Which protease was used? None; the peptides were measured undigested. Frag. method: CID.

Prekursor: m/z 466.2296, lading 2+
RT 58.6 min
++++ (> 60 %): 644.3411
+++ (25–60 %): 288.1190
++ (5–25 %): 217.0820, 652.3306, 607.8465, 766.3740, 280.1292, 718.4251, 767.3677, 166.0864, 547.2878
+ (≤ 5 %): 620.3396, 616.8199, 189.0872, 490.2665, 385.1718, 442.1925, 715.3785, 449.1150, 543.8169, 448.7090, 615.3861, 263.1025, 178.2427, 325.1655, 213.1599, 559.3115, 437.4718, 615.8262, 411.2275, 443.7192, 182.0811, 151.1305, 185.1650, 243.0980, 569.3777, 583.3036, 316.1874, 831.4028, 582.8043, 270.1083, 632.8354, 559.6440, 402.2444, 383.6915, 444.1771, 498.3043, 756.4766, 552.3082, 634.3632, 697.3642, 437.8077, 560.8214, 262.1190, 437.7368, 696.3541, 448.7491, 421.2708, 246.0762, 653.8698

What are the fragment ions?
166.0864 (y1); 280.1292 (y2); 490.2665 (y4); 547.2878 (y5); 644.3411 (y6); 715.3785 (y7); 217.0820 (b2); 288.1190 (b3); 385.1718 (b4); 442.1925 (b5); 652.3306 (b7); 766.3740 (b8); 262.1190 (y2-H2O); 263.1025 (y2-NH3); 270.1083 (b3-H2O); 189.0872 (a2)

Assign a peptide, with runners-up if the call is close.
1) SEAPGPINF | very high

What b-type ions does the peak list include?
b2, b3, b4, b5, b7 and b8.